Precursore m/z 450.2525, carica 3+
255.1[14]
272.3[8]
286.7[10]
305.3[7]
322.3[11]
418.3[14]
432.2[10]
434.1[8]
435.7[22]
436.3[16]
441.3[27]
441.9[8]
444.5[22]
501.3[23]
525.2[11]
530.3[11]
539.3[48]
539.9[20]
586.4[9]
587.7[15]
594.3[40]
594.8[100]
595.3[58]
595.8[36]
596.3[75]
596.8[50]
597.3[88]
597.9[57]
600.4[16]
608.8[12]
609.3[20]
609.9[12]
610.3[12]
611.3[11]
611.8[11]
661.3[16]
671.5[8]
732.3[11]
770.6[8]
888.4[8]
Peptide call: [TMTpro]-RGVAC[Carbamidomethyl]TQPR
Match confidence: 99%
Modifications: a TMTpro tag on the N-terminus and carbamidomethylation on C5 | Elemental formula: C49[13C]7H98N18[15N]2O16S | Calculated mass: 1347.7366 Da | Share of listed intensity explained: 18% | Backbone bonds with an ion: 5 of 8 | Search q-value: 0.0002 | Protein: ATP-dependent RNA helicase DHX15 (DHX15, O43143) | Protein positions: 186-194 | Precursor neutral mass: 1347.736 Da | Order taken from the database: G2-V3, T6-Q7, P8-R9
Annotated peaks:
255.1[14] [y2-NH3]
272.3[8] [y2]
286.7[10] [unassigned]
305.3[7] [unassigned]
322.3[11] [y5-H2O++]
418.3[14] [unassigned]
432.2[10] [unassigned]
434.1[8] [unassigned]
435.7[22] [unassigned]
436.3[16] [unassigned]
441.3[27] [unassigned]
441.9[8] [unassigned]
444.5[22] [unassigned]
501.3[23] [y4]
525.2[11] [unassigned]
530.3[11] [b7-H2O++]
539.3[48] [b7++]
539.9[20] [unassigned]
586.4[9] [unassigned]
587.7[15] [unassigned]
594.3[40] [unassigned]
594.8[100] [unassigned]
595.3[58] [unassigned]
595.8[36] [unassigned]
596.3[75] [unassigned]
596.8[50] [unassigned]
597.3[88] [unassigned]
597.9[57] [unassigned]
600.4[16] [b3-NH3]
608.8[12] [unassigned]
609.3[20] [unassigned]
609.9[12] [unassigned]
610.3[12] [unassigned]
611.3[11] [unassigned]
611.8[11] [unassigned]
661.3[16] [y5]
671.5[8] [b4-NH3]
732.3[11] [y6]
770.6[8] [unassigned]
888.4[8] [y8]

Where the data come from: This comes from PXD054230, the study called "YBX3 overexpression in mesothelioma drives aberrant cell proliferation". Source organism: Homo sapiens. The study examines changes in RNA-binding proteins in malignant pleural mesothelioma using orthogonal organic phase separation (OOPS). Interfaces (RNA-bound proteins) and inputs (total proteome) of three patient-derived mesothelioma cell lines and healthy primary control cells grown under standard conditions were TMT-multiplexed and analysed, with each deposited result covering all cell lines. The sample: material: cultured cells; mixed conditions: mesothelioma patient-derived cell lines 7T, 8T, 13T and healthy primary control cells. Enzyme: trypsin. Instrument and fragmentation method: Orbitrap Fusion Lumos, CID. Fragment m/z values are accurate only to about 0.5.